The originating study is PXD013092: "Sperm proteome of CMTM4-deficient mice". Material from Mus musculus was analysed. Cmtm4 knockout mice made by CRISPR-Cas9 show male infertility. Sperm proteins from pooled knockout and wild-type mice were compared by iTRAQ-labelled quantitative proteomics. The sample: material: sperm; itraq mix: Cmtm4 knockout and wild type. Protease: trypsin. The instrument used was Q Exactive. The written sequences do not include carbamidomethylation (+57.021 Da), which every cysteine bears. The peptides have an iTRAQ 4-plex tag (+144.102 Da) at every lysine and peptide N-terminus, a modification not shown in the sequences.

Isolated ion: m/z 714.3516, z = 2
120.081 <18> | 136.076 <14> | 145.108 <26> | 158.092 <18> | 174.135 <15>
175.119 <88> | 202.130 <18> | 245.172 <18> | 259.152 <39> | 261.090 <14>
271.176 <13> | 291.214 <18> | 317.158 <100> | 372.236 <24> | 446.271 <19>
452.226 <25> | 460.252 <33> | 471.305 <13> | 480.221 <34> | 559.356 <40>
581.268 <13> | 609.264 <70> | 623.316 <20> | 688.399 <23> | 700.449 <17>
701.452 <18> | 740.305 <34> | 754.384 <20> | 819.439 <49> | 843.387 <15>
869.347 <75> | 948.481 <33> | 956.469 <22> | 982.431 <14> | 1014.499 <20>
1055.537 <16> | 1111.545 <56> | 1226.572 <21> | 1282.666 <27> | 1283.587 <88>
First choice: GDYEMEIASLR, probability 99%
Modifications: only the fixed ones; Monoisotopic mass: 1426.6884 Da; Protein: Coiled-coil domain-containing protein 136 (Ccdc136, Q3TVA9); Organism: Mus musculus; Neutral mass: 1426.689 Da; Residues whose order the peaks leave open: A8-L10
Peak labels:
120.081 <18> "none" | 136.076 <14> "imm(Y)" | 145.108 <26> "tag ion" | 158.092 <18> "y1-17" | 174.135 <15> "a1"
175.119 <88> "y1" | 202.130 <18> "b1" | 245.172 <18> "none" | 259.152 <39> "none" | 261.090 <14> "internal-EM"
271.176 <13> "y2-17" | 291.214 <18> "none" | 317.158 <100> "b2" | 372.236 <24> "none" | 446.271 <19> "y4"
452.226 <25> "a3" | 460.252 <33> "none" | 471.305 <13> "none" | 480.221 <34> "b3" | 559.356 <40> "y5"
581.268 <13> "a4" | 609.264 <70> "b4" | 623.316 <20> "none" | 688.399 <23> "y6" | 700.449 <17> "none"
701.452 <18> "none" | 740.305 <34> "b5" | 754.384 <20> "none" | 819.439 <49> "y7" | 843.387 <15> "none"
869.347 <75> "b6" | 948.481 <33> "y8" | 956.469 <22> "none" | 982.431 <14> "b7" | 1014.499 <20> "none"
1055.537 <16> "none" | 1111.545 <56> "y9" | 1226.572 <21> "y10" | 1282.666 <27> "none" | 1283.587 <88> "none"